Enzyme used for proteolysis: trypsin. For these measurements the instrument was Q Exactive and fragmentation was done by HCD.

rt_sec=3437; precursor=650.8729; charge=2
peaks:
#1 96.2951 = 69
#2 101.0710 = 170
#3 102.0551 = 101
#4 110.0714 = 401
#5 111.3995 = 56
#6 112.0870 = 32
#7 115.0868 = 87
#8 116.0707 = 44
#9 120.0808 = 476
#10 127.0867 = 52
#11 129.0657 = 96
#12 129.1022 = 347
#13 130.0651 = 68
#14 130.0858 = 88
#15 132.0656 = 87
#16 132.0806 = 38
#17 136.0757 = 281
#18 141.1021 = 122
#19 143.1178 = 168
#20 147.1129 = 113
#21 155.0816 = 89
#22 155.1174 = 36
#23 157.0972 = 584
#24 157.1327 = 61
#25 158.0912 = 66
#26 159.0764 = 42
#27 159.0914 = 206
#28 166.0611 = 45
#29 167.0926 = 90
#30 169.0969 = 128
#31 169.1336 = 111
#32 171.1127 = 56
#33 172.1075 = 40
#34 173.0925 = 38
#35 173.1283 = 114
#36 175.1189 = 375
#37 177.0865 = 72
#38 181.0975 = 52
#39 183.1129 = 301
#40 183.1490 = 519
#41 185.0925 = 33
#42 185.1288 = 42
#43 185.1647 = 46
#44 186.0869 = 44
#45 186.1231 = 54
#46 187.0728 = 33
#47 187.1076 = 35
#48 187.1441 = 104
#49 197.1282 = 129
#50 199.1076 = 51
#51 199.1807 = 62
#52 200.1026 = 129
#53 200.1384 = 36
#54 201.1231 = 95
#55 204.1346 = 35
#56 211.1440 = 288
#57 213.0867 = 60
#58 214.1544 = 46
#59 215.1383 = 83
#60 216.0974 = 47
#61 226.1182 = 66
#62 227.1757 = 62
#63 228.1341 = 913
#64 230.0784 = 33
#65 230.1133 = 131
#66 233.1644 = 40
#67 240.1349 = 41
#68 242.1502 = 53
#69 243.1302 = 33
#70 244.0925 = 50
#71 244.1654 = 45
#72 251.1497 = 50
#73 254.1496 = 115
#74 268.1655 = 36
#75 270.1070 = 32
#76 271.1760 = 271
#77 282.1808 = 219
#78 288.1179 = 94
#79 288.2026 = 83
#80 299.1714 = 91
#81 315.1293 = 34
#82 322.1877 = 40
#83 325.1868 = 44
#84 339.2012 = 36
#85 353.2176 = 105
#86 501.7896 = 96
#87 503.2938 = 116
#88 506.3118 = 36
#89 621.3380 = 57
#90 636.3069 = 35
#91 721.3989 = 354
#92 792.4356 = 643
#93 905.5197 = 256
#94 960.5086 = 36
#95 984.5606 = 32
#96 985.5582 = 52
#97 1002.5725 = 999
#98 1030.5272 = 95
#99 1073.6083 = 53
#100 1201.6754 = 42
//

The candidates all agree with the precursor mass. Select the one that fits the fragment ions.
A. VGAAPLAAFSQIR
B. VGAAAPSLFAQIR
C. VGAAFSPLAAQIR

Choose A, VGAAPLAAFSQIR. Matched fragment ions of the b and y series: 13 for A, 9 for B and 9 for C.

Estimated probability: 99%
Peak annotations: imm. Q at 101.07 | imm. R-NH3 at 112.09 | imm. F at 120.08 | internal GA at 129.07 | a2 at 129.10 | internal AP-CO at 141.10 | b2 at 157.10 | internal LA-CO at 157.13 | y1-NH3 at 158.09 | internal AP at 169.10 | y1 at 175.12 | internal PL-CO at 183.15 | internal LA at 185.13 | internal GAA at 200.10 | a3 at 200.14 | internal PL at 211.14 | internal QI-CO at 214.15 | internal SQ at 216.10 | b3 at 228.13 | internal AAP at 240.13 | internal QI at 242.15 | y2-NH3 at 271.18 | internal APL at 282.18 | y2 at 288.20 | b4 at 299.17 | internal AAPL at 353.22 | y9 2+ at 501.79 | y4 at 503.29 | y6 at 721.40 | y7 at 792.44 | y8 at 905.52 | y9-H2O at 984.56 | y9 at 1002.57 | y10 at 1073.61 | y12 at 1201.68